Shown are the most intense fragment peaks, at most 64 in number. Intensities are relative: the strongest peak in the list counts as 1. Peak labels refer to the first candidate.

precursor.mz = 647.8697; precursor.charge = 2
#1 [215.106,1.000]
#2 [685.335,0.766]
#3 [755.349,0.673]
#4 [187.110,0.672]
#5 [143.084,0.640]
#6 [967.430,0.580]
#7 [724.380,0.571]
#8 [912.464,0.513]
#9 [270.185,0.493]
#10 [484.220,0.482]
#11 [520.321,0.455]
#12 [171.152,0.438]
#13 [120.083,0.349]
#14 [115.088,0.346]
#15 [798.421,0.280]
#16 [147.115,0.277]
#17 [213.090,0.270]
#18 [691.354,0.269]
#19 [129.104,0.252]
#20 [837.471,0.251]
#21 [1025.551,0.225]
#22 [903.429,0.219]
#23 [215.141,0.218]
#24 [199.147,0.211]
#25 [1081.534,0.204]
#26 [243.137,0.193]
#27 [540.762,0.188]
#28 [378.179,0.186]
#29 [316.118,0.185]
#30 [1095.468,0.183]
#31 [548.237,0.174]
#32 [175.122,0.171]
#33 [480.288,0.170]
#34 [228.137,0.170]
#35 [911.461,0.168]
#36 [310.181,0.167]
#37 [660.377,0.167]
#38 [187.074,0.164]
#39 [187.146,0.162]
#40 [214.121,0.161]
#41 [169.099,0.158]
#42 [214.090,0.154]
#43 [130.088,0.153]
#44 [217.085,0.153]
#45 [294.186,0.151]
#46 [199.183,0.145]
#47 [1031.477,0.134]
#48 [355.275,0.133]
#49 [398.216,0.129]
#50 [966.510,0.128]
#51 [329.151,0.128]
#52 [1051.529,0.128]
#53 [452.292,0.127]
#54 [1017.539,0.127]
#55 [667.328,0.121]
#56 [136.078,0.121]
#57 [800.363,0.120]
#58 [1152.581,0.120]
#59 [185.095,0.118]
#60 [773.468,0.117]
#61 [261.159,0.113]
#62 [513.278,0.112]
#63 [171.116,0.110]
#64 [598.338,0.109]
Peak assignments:
129.10: a2
130.09: y1-17
147.12: y1
261.16: y2
270.19: b3
398.22: y3
480.29: b5-17
513.28: y9^2
598.34: y11^2
667.33: y6-18
685.34: y6
798.42: y7
912.46: y8
1025.55: y9
Rank 1: VGLLNIGTEHNK, 0.99
Error: +16.0 ppm
Bond coverage: 8 of 11
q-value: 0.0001
Order taken from the database: G2-L3, G7-E9
Probably co-isolated: AAADELGM(ox)PLYK/2 at m/z 647.83, with b2 143.08, b3 214.12, y2 310.18, b4 329.15, y4 520.32, y6 724.38, y8 966.51, y9 1081.53, y10 1152.58

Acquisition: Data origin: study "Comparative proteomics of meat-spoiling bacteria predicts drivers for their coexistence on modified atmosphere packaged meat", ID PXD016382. Cleaved with trypsin. Spectra were recorded on Q Exactive HF-X using HCD fragmentation.